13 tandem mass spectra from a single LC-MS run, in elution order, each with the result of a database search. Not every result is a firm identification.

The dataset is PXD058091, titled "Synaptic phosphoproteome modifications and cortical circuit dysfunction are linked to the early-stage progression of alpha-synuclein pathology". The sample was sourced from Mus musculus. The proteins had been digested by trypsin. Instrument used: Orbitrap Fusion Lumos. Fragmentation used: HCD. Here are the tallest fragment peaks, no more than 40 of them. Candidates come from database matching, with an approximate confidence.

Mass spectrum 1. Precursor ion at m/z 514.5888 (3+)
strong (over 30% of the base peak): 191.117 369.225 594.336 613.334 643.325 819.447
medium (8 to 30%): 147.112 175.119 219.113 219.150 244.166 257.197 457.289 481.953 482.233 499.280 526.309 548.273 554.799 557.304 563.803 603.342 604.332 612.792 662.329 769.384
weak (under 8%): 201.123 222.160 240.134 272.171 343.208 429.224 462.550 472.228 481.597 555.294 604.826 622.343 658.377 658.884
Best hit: AFVESQQKS(+79.97)PGKR 0.98
Theoretical neutral mass: 1540.7399 Da
Bond coverage: 5 of 12
Measured neutral mass: 1540.745 Da
Peaks accounted for: 175.119 y1, 457.289 y4, 548.273 y9++, 612.792 y10++, 662.329 y11++, 219.113 b2, 343.208 y3-NH3, 526.309 y5-H3PO4, 499.280 y9-H3PO4++, 563.803 y10-H3PO4++, 613.334 y11-H3PO4++, 191.117 a2

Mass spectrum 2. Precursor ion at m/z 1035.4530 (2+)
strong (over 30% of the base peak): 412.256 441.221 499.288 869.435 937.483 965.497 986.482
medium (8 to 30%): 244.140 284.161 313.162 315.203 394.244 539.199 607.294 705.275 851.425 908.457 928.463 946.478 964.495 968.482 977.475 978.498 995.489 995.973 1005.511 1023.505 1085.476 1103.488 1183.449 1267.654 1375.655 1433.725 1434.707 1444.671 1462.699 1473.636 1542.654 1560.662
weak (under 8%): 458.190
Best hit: RSS(+79.97)QPS(+79.97)PTTVPASDSPPAK 0.70; or RS(+79.97)SQPS(+79.97)PTTVPASDSPPAK 0.15
These differ only in where the modification sits.
Measured neutral mass: 2068.891 Da
Peaks accounted for for the leading candidate: 315.203 y3, 412.256 y4, 499.288 y5, 869.435 y9, 1267.654 y13, 244.140 b2, 539.199 b4, 394.244 y4-H2O, 851.425 y9-H2O, 1433.725 y15-H3PO4, 313.162 b3-H3PO4, 441.221 b4-H3PO4, 705.275 b6-H3PO4, 1103.488 b10-H3PO4, 1183.449 b10-H2O, 1473.636 b14-H3PO4, 1560.662 b15-H3PO4, 458.190 int(PASDS)

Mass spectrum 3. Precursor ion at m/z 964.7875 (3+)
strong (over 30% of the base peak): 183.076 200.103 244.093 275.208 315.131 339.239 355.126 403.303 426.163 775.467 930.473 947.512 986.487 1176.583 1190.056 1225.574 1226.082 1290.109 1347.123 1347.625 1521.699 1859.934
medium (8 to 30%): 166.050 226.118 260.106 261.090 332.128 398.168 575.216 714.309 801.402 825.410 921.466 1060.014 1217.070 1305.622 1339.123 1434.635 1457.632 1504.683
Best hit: AQDAGVYQC(+57.02)LASNPVGT(+79.97)VVS(+79.97)KEAVLR 0.25; or AQDAGVY(+79.97)QC(+57.02)LASNPVGTVVS(+79.97)KEAVLR 0.10; or AQDAGVYQC(+57.02)LAS(+79.97)NPVGTVVS(+79.97)KEAVLR 0.10; or AQDAGVYQC(+57.02)LAS(+79.97)NPVGT(+79.97)VVSKEAVLR 0.05; or another sequence or form 0.50
These differ only in where the modification sits.
Measured neutral mass: 2891.341 Da
Peaks accounted for for the leading candidate: 1225.574 y21++, 1347.123 y24++, 200.103 b2, 315.131 b3, 1176.583 y21-H3PO4++, 1217.070 y21-NH3++, 183.076 b2-NH3, 426.163 b5-NH3, 1457.632 b14-H2O, 244.093 int(DAG), 1226.082 y21++ iso1, 1347.625 y24++ iso1

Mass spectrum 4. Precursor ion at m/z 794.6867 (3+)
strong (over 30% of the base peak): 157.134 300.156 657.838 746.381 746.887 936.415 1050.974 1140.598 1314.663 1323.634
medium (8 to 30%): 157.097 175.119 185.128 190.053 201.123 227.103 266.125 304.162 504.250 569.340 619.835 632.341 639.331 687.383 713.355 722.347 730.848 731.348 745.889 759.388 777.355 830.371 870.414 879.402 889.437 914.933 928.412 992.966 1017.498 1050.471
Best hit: ALDIDS(+79.97)DEEPEAKEQKAEER 0.99
Theoretical neutral mass: 2381.0272 Da
Bond coverage: 7 of 19
Measured neutral mass: 2381.038 Da
Peaks accounted for: 175.119 y1, 304.162 y2, 632.341 y5, 889.437 y7, 1314.663 y11, 657.838 y11++, 185.128 b2, 300.156 b3, 713.355 y12-H2O++, 936.415 y16-H3PO4++, 992.966 y17-H3PO4++, 1050.471 y18-H3PO4++, 157.134 a2, 1050.974 y18-H3PO4++ iso1

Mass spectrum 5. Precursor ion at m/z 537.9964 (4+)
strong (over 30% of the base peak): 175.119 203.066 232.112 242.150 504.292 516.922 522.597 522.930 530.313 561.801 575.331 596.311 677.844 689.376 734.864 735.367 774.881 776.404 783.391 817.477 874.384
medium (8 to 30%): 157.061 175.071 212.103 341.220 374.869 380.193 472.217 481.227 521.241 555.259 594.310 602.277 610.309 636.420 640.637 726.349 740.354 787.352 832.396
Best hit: LQEDPNYS(+79.97)PQRFPNAHR 0.99
Theoretical neutral mass: 2147.9538 Da
Bond coverage: 5 of 16
Measured neutral mass: 2147.956 Da
Peaks accounted for: 175.119 y1, 594.310 y5, 561.801 y9++, 374.869 y9+++, 555.259 y13+++, 242.150 b2, 596.311 y10-H3PO4++, 677.844 y11-H3PO4++, 734.864 y12-H3PO4++, 783.391 y13-H3PO4++, 735.367 y12-H3PO4++ iso1

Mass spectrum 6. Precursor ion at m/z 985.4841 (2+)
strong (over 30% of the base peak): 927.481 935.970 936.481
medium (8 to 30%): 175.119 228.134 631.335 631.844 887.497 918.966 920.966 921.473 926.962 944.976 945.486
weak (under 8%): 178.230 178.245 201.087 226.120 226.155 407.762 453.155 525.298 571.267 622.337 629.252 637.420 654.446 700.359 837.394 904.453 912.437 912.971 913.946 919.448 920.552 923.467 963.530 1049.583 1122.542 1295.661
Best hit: LNINSS(+79.97)PDEHEPLLRR 0.75; or LNINS(+79.97)SPDEHEPLLRR 0.15
These differ only in where the modification sits.
Measured neutral mass: 1968.954 Da
Peaks accounted for for the leading candidate: 175.119 y1, 654.446 y5, 1049.583 y8, 525.298 y8++, 631.335 y10++, 228.134 b2, 936.481 precursor-H3PO4++

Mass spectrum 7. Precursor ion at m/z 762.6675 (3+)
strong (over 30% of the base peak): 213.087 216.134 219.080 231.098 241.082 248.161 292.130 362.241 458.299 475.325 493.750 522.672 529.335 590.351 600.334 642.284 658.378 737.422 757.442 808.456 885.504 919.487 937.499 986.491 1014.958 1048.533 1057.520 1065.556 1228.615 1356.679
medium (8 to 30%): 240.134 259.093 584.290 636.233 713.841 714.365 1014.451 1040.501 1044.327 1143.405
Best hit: EEPDMC(+57.02)GHGC(+57.02)EVQVEAPITK 0.90
Theoretical neutral mass: 2284.9763 Da
Bond coverage: 7 of 19
Measured neutral mass: 2284.981 Da
Peaks accounted for: 248.161 y2, 458.299 y4, 529.335 y5, 658.378 y6, 757.442 y7, 885.504 y8, 1014.451 y18++, 259.093 b2, 241.082 b2-H2O, 231.098 a2, 1014.958 y18++ iso1
Further peaks fit a co-eluting peptide: KQTIENSQGAYQEAFDISKK/3 at m/z 762.39, with 362.241 y3, 475.325 y4, 590.351 y5, 600.334 b5, 737.422 y6, 808.456 y7, 937.499 y8, 986.491 b9, 1065.556 y9, 1228.615 y10, 1356.679 y12

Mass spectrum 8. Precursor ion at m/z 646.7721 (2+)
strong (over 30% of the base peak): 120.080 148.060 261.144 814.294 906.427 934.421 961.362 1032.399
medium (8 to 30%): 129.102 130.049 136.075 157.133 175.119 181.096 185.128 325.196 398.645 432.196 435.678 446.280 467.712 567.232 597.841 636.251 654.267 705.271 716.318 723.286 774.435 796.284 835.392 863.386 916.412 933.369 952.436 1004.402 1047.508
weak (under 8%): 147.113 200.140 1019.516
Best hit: RVS(+79.97)SGSC(+57.02)FALE 0.80; or RVSS(+79.97)GSC(+57.02)FALE 0.20
These differ only in where the modification sits.
Measured neutral mass: 1291.530 Da
Peaks accounted for for the leading candidate: 148.060 y1, 261.144 y2, 567.232 b5, 654.267 b6, 814.294 b7, 961.362 b8, 1032.399 b9, 130.049 y1-H2O, 325.196 b3-H3PO4, 636.251 b6-H2O, 716.318 b7-H3PO4, 796.284 b7-H2O, 398.645 b7-H2O++, 863.386 b8-H3PO4, 432.196 b8-H3PO4++, 934.421 b9-H3PO4, 467.712 b9-H3PO4++, 1047.508 b10-H3PO4, 933.369 a8, 1004.402 a9, 157.133 int(AL-CO), 185.128 int(AL), 120.080 imm(F)

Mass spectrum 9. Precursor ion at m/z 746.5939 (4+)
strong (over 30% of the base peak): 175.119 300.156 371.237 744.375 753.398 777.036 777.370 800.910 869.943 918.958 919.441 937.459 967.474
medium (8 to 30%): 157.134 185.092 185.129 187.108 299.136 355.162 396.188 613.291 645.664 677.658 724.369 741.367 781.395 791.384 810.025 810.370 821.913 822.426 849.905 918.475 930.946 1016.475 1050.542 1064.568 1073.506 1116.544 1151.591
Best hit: LADVSAPSGGPPPPHS(+79.97)PYSGPPSRGS(+79.97)PVR 0.15; or LADVS(+79.97)APSGGPPPPHS(+79.97)PYSGPPSRGSPVR 0.15; or LADVSAPS(+79.97)GGPPPPHS(+79.97)PYSGPPSRGSPVR 0.10; or LADVSAPSGGPPPPHS(+79.97)PYS(+79.97)GPPSRGSPVR 0.05; or another sequence or form 0.55
These differ only in where the modification sits.
Measured neutral mass: 2982.346 Da
Peaks accounted for for the leading candidate: 175.119 y1, 371.237 y3, 185.129 b2, 300.156 b3, 741.367 b8, 1073.506 b22++, 967.474 y18-H3PO4++, 157.134 a2, 299.136 int(PSGG), 396.188 int(PSGGP)

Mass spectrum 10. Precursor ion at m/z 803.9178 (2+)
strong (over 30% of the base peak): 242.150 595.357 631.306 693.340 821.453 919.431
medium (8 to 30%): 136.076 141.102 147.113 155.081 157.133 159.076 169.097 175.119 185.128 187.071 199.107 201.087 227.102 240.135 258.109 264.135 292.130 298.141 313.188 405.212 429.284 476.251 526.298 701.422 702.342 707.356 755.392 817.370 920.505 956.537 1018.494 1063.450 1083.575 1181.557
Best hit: LALQYVPEPS(+79.97)PGKK 0.99
Theoretical neutral mass: 1605.8168 Da
Bond coverage: 7 of 13
Measured neutral mass: 1605.821 Da
Peaks accounted for: 147.113 y1, 429.284 y4, 693.340 y6, 919.431 y8, 1018.494 y9, 1181.557 y10, 185.128 b2, 595.357 y6-H3PO4, 821.453 y8-H3PO4, 920.505 y9-H3PO4, 1083.575 y10-H3PO4, 157.133 a2, 155.081 int(PG), 199.107 int(PE-CO), 227.102 int(PE), 242.150 int(LQ), 264.135 int(QY-CO), 292.130 int(QY), 313.188 int(ALQ), 405.212 int(LQY), 476.251 int(ALQY), 136.076 imm(Y)

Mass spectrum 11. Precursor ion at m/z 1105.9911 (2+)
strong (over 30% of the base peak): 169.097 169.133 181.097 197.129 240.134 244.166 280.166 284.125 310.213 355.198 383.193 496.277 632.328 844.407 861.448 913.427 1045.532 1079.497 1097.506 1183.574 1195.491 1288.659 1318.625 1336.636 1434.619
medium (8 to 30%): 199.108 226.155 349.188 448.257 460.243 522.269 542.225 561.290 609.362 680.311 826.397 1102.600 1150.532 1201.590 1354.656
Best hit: EAPAGGSGDGLSS(+79.97)PSPLEYSPR 0.45; or EAPAGGSGDGLS(+79.97)SPSPLEYSPR 0.15; or another sequence or form 0.40
These differ only in where the modification sits.
Measured neutral mass: 2209.968 Da
Peaks accounted for for the leading candidate: 522.269 y4, 861.448 y7, 1045.532 y9, 844.407 y7-NH3, 1195.491 y10-NH3, 1201.590 y11-H3PO4

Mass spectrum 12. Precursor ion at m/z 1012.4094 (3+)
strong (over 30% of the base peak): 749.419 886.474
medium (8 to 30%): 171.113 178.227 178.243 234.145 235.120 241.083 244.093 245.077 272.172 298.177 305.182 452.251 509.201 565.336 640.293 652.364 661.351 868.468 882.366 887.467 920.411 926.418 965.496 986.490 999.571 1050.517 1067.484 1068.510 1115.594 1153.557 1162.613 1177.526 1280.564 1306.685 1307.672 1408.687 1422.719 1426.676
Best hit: SGPTS(+79.97)DNEEEDDEEDGSYLHPSLFASK 0.45; or SGPT(+79.97)SDNEEEDDEEDGSYLHPSLFASK 0.25; or S(+79.97)GPTSDNEEEDDEEDGSYLHPSLFASK 0.20; or another sequence or form 0.10
These differ only in where the modification sits.
Measured neutral mass: 3034.206 Da
Peaks accounted for for the leading candidate: 234.145 y2, 305.182 y3, 452.251 y4, 565.336 y5, 652.364 y6, 749.419 y7, 886.474 y8, 999.571 y9, 1162.613 y10, 1306.685 y12, 868.468 y8-H2O, 235.120 int(HP), 244.093 int(NE), 245.077 int(ED), 298.177 int(PSL)

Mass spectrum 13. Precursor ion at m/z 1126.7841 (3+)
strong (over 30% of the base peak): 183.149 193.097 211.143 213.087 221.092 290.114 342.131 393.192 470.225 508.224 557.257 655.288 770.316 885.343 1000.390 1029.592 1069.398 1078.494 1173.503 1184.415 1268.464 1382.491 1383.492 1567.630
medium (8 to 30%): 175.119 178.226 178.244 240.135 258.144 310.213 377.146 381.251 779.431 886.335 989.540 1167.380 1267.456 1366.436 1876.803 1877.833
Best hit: GYSSLDQS(+79.97)PDEKPLVALDTDS(+79.97)DDDFDMSR 0.50; or GYSSLDQSPDEKPLVALDT(+79.97)DS(+79.97)DDDFDMSR 0.30; or GYS(+79.97)SLDQSPDEKPLVALDTDS(+79.97)DDDFDMSR 0.10; or another sequence or form 0.10
These differ only in where the modification sits.
Measured neutral mass: 3377.330 Da
Peaks accounted for for the leading candidate: 175.119 y1, 393.192 y3, 508.224 y4, 655.288 y5, 770.316 y6, 885.343 y7, 1167.380 y9, 221.092 b2, 1069.398 y9-H3PO4, 1184.415 y10-H3PO4, 290.114 b3-H2O, 377.146 b4-H2O, 193.097 a2, 183.149 int(PL-CO), 211.143 int(PL), 213.087 int(PD), 240.135 int(EK-H2O), 258.144 int(EK), 310.213 int(PLV), 342.131 int(PDE), 381.251 int(PLVA), 470.225 int(PDEK)